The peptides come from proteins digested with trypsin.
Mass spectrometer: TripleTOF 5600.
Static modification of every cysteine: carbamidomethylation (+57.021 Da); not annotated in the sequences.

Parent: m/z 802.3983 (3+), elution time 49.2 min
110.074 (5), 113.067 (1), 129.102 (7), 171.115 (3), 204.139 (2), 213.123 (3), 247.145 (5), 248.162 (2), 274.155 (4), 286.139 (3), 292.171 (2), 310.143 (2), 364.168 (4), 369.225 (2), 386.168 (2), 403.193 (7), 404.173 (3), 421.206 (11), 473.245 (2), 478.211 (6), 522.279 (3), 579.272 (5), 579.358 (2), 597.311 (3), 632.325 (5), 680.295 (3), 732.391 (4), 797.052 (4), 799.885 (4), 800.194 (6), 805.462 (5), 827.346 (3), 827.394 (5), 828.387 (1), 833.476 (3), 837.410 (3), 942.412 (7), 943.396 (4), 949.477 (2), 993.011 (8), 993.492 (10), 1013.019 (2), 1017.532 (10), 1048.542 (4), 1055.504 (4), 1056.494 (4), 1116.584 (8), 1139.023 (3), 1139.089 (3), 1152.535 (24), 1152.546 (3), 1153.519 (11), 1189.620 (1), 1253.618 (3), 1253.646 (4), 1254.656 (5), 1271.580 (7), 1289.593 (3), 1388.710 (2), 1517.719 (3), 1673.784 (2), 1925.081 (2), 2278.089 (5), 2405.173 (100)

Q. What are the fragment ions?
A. 204.139 [y2 +GK]; 364.168 [y3 +C]; 478.211 [y4 +N]; 680.295 [y6 +TT]; 942.412 [y8 +DF]; 1055.504 [y9 +L]; 1152.535 [y10 +P]; 1289.593 [y11 +H]; 1517.719 [y13 +EV]; 1673.784 [y15 +GV]; 837.410 [y15++]; 993.011 [y18++ +PTI]; 292.171 [b2 +KY]; 421.206 [b3 +E]; 732.391 [b6 +PTI]; 1017.532 [b9 +GVE]; 1116.584 [b10 +V]; 1253.646 [b11 +H]; 129.102 [y1-H2O]; 1271.580 [y11-H2O]; 799.885 [y14-H2O++]; 828.387 [y15-H2O++]; 274.155 [b2-H2O]; 403.193 [b3-H2O]; 1013.019 [b18-NH3++]; 286.139 [GVE internal]; 473.245 [PLDF internal]; 110.074 [imm H]; 1254.656 [b11 M+1]

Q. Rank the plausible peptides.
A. KYEPTIGVEVHPLDFTTNCGK [almost certain, 99%]

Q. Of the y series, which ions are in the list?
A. y2, y3, y4, y6, y8, y9, y10, y11, y13, y15 and y18.

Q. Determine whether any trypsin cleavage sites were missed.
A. The count is 1, after K1.

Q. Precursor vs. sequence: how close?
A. Calculation gives m/z 802.3984, hence an error of -0.1 ppm.

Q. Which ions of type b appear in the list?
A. b2, b3, b6, b9, b10 and b11.